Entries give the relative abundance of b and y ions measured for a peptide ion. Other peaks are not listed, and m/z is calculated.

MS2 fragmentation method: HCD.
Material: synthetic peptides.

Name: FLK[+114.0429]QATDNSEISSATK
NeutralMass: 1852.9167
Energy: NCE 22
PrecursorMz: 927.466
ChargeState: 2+
moz: [797.389, 918.468, 1223.575, 1351.634, 503.298, 1152.538, 702.393, 493.262, 631.356, 1051.490, 936.463, 853.931, 1361.670, 803.441, 854.413, 406.230, 606.346, 248.160, 1448.702, 319.198, 822.420, 261.160, 1248.585]
abundance: [100, 67, 47, 47, 44, 42, 23, 21, 20, 19, 17, 14, 13, 11, 11, 9, 9, 7, 6, 5, 5, 4, 4]
ion: ["y_14^2", "b_7", "y_12", "y_13", "b_3", "y_11", "b_5", "y_5", "b_4", "y_10", "y_9", "y_15^2", "b_11", "b_6", "b_15^2", "y_4", "y_6", "y_2", "b_12", "y_3", "y_8", "b_2", "b_10"]

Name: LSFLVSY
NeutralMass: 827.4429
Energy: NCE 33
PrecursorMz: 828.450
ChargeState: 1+
moz: [348.192, 461.276, 269.113, 201.123, 560.344, 182.081, 368.182]
abundance: [100, 30, 15, 8, 5, 3, 3]
ion: ["b_3", "b_4", "y_2", "b_2", "b_5", "y_1", "y_3"]

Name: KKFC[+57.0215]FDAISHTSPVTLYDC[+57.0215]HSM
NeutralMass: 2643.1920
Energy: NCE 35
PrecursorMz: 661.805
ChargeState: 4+
moz: [129.102, 812.270, 649.207, 711.845, 374.149, 534.180, 150.058, 809.906, 860.430, 257.197, 925.354, 406.639, 668.329, 237.090, 704.347, 760.372, 1026.402, 413.699, 474.899, 617.805, 1010.513, 404.266, 1097.545, 412.206, 449.218, 826.392, 916.972, 445.889, 507.250, 573.956, 276.135, 564.296]
abundance: [100, 50, 43, 32, 29, 27, 17, 16, 13, 12, 11, 10, 10, 8, 8, 7, 7, 6, 6, 6, 6, 5, 5, 4, 4, 4, 4, 3, 3, 3, 2, 2]
ion: ["b_2^2", "y_6", "y_5", "b_12^2", "y_3", "y_4", "y_1", "b_14^2", "b_15^2", "b_2", "y_7", "y_6^2", "b_11^2", "y_2", "b_18^3", "b_13^2", "y_8", "b_6^2", "b_12^3", "b_10^2", "b_8", "b_3", "b_9", "b_10^3", "b_7^2", "b_6", "b_16^2", "b_11^3", "b_13^3", "b_15^3", "b_6^3", "b_4"]

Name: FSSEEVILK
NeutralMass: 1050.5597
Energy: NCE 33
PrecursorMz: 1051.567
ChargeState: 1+
moz: [679.293, 580.225, 373.281, 472.349, 260.197, 792.377, 451.182, 147.113, 601.392, 235.108, 817.467, 905.461, 730.435, 322.140, 904.499]
abundance: [100, 86, 55, 37, 34, 34, 22, 21, 19, 10, 9, 6, 5, 3, 3]
ion: ["b_6", "b_5", "y_3", "y_4", "y_2", "b_7", "b_4", "y_1", "y_5", "b_2", "y_7", "b_8", "y_6", "b_3", "y_8"]

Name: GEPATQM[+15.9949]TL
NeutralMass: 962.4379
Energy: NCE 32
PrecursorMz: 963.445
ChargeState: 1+
moz: [777.381, 380.185, 584.267, 456.209, 233.150, 284.124, 508.244, 609.291, 731.303, 355.161, 832.351]
abundance: [100, 37, 12, 11, 10, 9, 9, 9, 9, 5, 5]
ion: ["y_7", "y_3", "b_6", "b_5", "y_2", "b_3", "y_4", "y_5", "b_7", "b_4", "b_8"]

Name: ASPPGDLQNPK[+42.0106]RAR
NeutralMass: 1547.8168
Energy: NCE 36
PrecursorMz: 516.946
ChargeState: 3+
moz: [647.355, 512.804, 598.828, 695.881, 570.318, 159.076, 175.119, 456.262, 669.415, 687.860]
abundance: [100, 24, 23, 17, 5, 2, 2, 2, 1, 1]
ion: ["y_11^2", "y_8^2", "y_10^2", "y_12^2", "y_9^2", "b_2", "y_1", "y_7^2", "y_5", "b_13^2"]

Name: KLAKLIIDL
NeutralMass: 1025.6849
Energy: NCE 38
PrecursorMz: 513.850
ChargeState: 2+
moz: [247.129, 132.102, 667.487, 313.223, 554.402, 441.318, 780.571, 242.186, 334.247, 785.513, 895.598, 360.213, 277.705, 448.302, 898.597, 714.476]
abundance: [100, 74, 64, 58, 54, 38, 20, 18, 12, 12, 12, 8, 6, 6, 6, 4]
ion: ["y_2", "y_1", "b_6", "b_3", "b_5", "b_4", "b_7", "b_2", "b_6^2", "y_7", "b_8", "y_3", "b_5^2", "b_8^2", "y_8", "y_6"]